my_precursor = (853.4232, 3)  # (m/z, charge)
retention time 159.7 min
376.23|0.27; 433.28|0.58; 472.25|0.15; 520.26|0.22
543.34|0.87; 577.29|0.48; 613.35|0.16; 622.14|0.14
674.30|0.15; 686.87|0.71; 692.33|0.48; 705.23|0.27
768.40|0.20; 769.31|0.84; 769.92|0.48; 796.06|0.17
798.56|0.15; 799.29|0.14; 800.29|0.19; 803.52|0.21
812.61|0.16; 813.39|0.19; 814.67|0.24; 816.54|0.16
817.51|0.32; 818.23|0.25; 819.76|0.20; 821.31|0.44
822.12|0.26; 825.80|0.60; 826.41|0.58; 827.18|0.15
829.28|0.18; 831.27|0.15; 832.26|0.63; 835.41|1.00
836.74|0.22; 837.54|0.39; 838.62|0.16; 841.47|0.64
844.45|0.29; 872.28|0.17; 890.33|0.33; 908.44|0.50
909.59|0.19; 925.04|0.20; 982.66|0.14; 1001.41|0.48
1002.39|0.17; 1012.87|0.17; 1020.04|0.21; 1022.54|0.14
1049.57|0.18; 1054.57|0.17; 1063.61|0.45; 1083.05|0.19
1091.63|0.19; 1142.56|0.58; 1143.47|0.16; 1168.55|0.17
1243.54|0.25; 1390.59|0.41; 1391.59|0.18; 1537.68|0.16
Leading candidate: (+229.16)-ELAPQC(+57.02)DVTFM(+15.99)LSEDGSGK(+229.16) (confidence 0.99)
Mass error: +1.2 ppm | Backbone bonds with an ion: 14 of 18 | Taxon: Mus musculus
Peak labels: 543.34 is b(3), 769.31 is b(11)(2+), 686.87 is b(10)-H2O(2+), 825.80 is b(12)(2+), 433.28 is y(2), 1142.56 is b(8), 908.44 is y(7), 577.29 is y(4), 692.33 is y(5), 1063.61 is b(17)(2+), 821.31 is y(6), 1390.59 is b(10), 376.23 is y(1), 822.12 is y(6) iso1, 1243.54 is b(9), 520.26 is y(3), 1020.04 is b(16)(2+), 925.04 is b(14)-H2O(2+), 768.40 is b(5), 1083.05 is b(18)-H2O(2+), 909.59 is y(7) iso1, 1391.59 is b(10) iso1, 1168.55 is y(9), 1054.57 is b(17)-H2O(2+), 613.35 is b(9)-H2O(2+), 1143.47 is b(8) iso1, 1537.68 is b(11), 472.25 is b(2), 674.30 is y(5)-H2O, 982.66 is b(15)-H2O(2+)

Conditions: This sample is of Mus musculus origin. Digestion of the proteins employed trypsin. Which instrument and fragmentation? Orbitrap Fusion Lumos and CID. Low-resolution MS/MS; allow 0.5 m/z on fragment masses.